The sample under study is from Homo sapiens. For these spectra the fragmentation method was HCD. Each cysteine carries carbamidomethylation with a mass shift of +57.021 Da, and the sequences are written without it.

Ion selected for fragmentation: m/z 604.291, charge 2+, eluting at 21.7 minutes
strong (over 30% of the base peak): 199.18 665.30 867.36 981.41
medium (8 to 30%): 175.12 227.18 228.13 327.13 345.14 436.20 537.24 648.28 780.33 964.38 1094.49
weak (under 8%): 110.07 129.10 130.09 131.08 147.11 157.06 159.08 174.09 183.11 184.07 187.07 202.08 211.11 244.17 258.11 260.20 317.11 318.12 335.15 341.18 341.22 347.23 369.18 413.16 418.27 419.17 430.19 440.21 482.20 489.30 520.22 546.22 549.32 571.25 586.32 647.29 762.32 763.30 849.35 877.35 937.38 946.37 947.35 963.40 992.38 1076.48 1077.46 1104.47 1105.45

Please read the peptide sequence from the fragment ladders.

A precursor at m/z 604.291 with charge 2+ means a neutral mass of 1206.567 Da.

y series, C-terminal residue first, counted from water plus a proton (19.018):
y1 175.12: +156.10 = R
y2 335.15: +160.03 = C(+57.02)
y3 436.20: +101.05 = T
y4 537.24: +101.04 = T
y5 665.30: +128.06 = Q
y6 780.33: +115.03 = D
y7 867.36: +87.03 = S
y8 981.41: +114.05 = N
y9 1094.49: +113.08 = L/I
How far from the last y ion to MH+? 113.08 = L/I

b series (read from the N-terminus; start 1.007, a proton):
b2 227.18: +226.17 = possibly L/I + L/I
b3 341.22: +114.04 = N

The matched peptide is ILNSDQTTCR, calculated mass 1206.566 Da. These steps cannot tell L from I.

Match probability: 0.99
Identified fragments: int NS-CO (174.09); y1 (175.12); int NS-H2O (184.07); a2 (199.18); int NS (202.08); b2 (227.18); int LN (228.13); int NSD (317.11); y2-NH3 (318.12); int DQT-H2O (327.13); y2 (335.15); b3 (341.22); int DQT (345.14); y3-NH3 (419.17); int LNSD (430.19); y3 (436.20); y8-H2O²⁺ (482.20); y4-NH3 (520.22); y4 (537.24); y5-H2O (647.29); y5-NH3 (648.28); y5 (665.30); y6-H2O (762.32); y6-NH3 (763.30); y6 (780.33); y7-H2O (849.35); y7 (867.36); y8-H2O (963.40); y8-NH3 (964.38); y8 (981.41); y9-H2O (1076.48); y9-NH3 (1077.46); y9 (1094.49)